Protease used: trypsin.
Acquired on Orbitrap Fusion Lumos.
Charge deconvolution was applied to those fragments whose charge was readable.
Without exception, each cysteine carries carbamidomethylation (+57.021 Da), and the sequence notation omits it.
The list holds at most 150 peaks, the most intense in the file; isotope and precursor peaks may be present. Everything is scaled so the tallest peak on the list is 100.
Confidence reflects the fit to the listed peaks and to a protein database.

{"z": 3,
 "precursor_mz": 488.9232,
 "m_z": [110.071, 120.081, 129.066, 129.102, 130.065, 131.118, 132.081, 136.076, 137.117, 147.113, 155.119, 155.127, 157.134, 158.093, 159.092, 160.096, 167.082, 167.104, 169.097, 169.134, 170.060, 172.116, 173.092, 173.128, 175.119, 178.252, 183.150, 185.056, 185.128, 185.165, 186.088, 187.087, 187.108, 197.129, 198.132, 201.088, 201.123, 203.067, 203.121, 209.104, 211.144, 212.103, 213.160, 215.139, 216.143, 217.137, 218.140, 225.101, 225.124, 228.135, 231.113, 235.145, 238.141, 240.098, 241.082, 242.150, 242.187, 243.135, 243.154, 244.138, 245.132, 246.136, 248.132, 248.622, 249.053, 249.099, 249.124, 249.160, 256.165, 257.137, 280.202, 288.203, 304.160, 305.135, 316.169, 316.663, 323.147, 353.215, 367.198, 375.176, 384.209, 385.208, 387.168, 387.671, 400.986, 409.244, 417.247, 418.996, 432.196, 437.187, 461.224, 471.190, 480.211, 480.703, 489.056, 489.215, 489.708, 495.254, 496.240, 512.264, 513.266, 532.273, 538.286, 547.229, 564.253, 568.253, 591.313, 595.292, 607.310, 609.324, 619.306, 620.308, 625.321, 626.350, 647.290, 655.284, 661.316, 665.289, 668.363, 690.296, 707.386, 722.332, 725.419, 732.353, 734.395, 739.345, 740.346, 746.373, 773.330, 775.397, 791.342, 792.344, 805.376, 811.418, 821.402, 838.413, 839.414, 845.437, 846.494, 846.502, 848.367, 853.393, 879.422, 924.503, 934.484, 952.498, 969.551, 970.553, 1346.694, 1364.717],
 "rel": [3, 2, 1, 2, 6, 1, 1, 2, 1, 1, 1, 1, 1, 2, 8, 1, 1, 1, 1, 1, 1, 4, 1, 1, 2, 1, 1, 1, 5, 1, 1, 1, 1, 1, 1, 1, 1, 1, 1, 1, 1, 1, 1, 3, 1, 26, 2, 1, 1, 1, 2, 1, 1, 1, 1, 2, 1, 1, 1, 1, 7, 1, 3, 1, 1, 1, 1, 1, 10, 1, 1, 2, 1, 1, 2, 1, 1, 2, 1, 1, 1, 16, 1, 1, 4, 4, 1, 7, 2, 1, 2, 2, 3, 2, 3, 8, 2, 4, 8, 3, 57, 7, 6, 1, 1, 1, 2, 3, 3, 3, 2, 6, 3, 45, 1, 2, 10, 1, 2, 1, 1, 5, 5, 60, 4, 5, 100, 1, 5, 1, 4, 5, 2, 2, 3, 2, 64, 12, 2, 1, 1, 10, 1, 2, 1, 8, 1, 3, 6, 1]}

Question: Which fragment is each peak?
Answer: 173.092 [int(EA-CO)] | 185.056 [int(SD-H2O)] | 185.128 [y1] | 185.165 [int(VL-CO)] | 201.088 [int(EA)] | 203.067 [int(SD)] | 213.160 [int(VL)] | 215.139 [int(LE-CO)] | 216.143 [int(LE-CO) iso1] | 225.124 [int(LE-H2O)] | 242.150 [int(LQ)] | 243.135 [int(LE)] | 243.154 [int(LQ) iso1] | 248.132 [y4-H2O 2+] | 248.622 [y4-NH3 2+] | 256.165 [y2] | 257.137 [y4 2+] | 280.202 [b2] | 304.160 [b5-H2O 2+] | 367.198 [y3-H2O] | 385.208 [y3] | 409.244 [b3] | 495.254 [y4-H2O] | 496.240 [y4-NH3] | 513.266 [y4] | 532.273 [b9-NH3 2+] | 538.286 [b4] | 607.310 [b5-H2O] | 609.324 [y5-NH3] | 625.321 [b5] | 626.350 [y5] | 722.332 [b6-H2O] | 725.419 [y6] | 740.346 [b6] | 811.418 [a7] | 821.402 [b7-H2O] | 839.414 [b7] | 924.503 [a8] | 934.484 [b8-H2O] | 952.498 [b8]

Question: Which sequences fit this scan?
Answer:
1. R(+10.01)LEESDVLQEAR(+10.01) [0.99]

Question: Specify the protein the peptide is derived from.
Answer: Mitochondrial import inner membrane translocase subunit TIM44 (TIMM44, O43615), residues 90 to 101.

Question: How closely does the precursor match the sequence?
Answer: Against the calculated m/z of 488.9234, the error is -0.4 ppm.